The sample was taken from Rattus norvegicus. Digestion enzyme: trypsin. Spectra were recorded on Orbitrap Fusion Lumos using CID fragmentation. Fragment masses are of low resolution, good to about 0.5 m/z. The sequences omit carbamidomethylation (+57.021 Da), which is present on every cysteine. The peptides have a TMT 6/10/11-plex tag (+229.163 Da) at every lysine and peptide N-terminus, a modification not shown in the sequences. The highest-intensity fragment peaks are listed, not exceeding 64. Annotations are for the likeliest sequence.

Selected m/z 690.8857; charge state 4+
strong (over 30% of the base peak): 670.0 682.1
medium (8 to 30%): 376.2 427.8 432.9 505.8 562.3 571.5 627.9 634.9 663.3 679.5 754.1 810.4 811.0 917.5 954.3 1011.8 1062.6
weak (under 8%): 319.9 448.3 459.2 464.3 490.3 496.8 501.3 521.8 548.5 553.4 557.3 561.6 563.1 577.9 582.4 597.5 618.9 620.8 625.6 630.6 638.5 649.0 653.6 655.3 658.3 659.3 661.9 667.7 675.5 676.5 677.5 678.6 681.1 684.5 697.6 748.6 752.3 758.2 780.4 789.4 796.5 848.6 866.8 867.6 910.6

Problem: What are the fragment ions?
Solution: 432.9 [y5(2+)] | 754.1 [y11(2+)] | 810.4 [y12(2+)] | 910.6 [y14(2+)] | 954.3 [y15(2+)] | 1011.8 [y16(2+)] | 501.3 [b3] | 638.5 [b4] | 427.8 [b6(2+)] | 571.5 [b9(2+)] | 627.9 [b10(2+)] | 684.5 [b11(2+)]

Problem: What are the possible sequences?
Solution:
  GTIHTDSSLILAEITDKFGQR | 0.99

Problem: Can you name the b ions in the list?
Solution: b3, b4, b6, b9, b10 and b11.

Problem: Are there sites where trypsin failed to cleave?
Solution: Total missed: 1 (after K17).

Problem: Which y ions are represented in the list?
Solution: y5, y11, y12, y14, y15 and y16.

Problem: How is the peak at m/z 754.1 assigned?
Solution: Peak m/z 754.1 -> y11(2+): the last 11 residues (LAEITDKFGQR), charge 2+.